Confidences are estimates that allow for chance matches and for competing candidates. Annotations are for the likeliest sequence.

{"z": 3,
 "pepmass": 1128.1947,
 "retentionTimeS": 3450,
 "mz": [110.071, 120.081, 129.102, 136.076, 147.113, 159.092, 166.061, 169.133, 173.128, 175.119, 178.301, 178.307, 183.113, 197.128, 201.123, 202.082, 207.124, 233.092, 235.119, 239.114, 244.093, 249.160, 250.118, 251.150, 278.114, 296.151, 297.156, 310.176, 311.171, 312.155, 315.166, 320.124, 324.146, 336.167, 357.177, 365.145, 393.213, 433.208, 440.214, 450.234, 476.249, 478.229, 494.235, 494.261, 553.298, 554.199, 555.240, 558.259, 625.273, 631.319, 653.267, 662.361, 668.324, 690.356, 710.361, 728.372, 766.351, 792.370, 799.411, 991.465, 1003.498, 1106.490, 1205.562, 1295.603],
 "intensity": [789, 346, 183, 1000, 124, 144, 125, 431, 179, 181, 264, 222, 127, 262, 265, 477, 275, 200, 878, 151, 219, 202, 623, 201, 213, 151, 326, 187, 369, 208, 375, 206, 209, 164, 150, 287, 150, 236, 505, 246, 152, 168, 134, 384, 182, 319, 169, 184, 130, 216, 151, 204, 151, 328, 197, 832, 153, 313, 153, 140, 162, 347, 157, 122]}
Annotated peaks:
y1 +K	147.113
y2 +Y	310.176
y4 +TM(ox)	558.259
y6 +PH	792.370
b2 +LS	201.123
b3 +N	315.166
b4 +Y	478.229
y1-H2O	129.102
y3-CH4SO	393.213
y4-CH4SO	494.261
y5-CH4SO	631.319
y6-CH4SO	728.372
y7-CH4SO	799.411
y9-CH4SO	1003.498
y11-CH4SO	1295.603
b2-H2O	183.113
b3-H2O	297.156
a2	173.128
a4	450.234
internal PVN	311.171
internal DPV	312.155
internal PHT	336.167
internal NEL	357.177
internal SNY	365.145
internal PVNE	440.214
internal NELH	494.235
internal PVNEL	553.298
internal HWDD	554.199
internal PVNELH	690.356
imm. H	110.071
imm. F	120.081
imm. Y	136.076
imm. W	159.092
Peptide call: LSNYLDPVNELHWDDVIYEGFAPHTM(ox)YK
Match confidence: highly likely
Modified residues: oxidation on M26
Molecular formula: C156H220N36O47S
Cleavages seen: 7 of 27
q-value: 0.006
Order taken from the database: L1-S2, L5-A22, P23-H24, T25-M26

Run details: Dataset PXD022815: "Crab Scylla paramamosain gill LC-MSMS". Sample: Scylla paramamosain. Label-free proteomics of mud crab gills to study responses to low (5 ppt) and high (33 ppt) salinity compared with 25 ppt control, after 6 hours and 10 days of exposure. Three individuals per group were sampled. Proteins were subjected to digestion with trypsin. Spectra were acquired by HCD fragmentation; the instrument was Orbitrap Fusion Lumos.